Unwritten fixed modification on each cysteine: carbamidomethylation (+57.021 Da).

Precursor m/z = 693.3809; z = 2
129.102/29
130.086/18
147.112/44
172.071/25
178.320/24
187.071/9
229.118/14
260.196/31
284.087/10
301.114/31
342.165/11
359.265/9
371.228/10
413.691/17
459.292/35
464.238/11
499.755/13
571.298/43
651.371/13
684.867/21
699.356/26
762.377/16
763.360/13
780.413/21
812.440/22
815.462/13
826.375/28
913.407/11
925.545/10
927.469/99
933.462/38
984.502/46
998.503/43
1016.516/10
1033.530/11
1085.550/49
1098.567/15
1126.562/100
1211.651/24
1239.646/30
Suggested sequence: RLWDQIDAQIK
Conf.: almost certain
Modifications: none; Mass error: +0.7 ppm; Share of listed intensity explained: 62%
Assigned peaks:
m/z 129.10: y1-H2O
m/z 130.09: y1-NH3
m/z 147.11: y1
m/z 187.07: int DA
m/z 229.12: int ID
m/z 260.20: y2
m/z 371.23: y3-NH3
m/z 459.29: y4
m/z 464.24: b7^2+
m/z 499.76: b8^2+
m/z 571.30: b4
m/z 684.87: p-NH3^2+
m/z 699.36: b5
m/z 812.44: b6
m/z 815.46: y7
m/z 927.47: b7
m/z 998.50: b8
m/z 1098.57: a9
m/z 1126.56: b9
m/z 1211.65: y10-H2O
m/z 1239.65: b10
Apparently also in the isolation window: NGETGFEYELVK (2+, m/z 693.33): b2 172.07, b3 301.11, y3 359.27, y5 651.37, y6 780.41, y8 984.50, y9 1085.55

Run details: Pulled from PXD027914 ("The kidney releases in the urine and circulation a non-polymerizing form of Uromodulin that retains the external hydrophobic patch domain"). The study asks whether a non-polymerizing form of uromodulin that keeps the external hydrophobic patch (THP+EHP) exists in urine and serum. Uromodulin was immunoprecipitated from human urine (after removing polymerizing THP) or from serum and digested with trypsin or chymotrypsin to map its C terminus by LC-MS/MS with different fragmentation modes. Experimental condition: organism: Homo sapiens; method: Orbitrap Fusion Lumos, trypsin digest, EThcD. The peptides result from digestion with trypsin. The fragments were produced by HCD.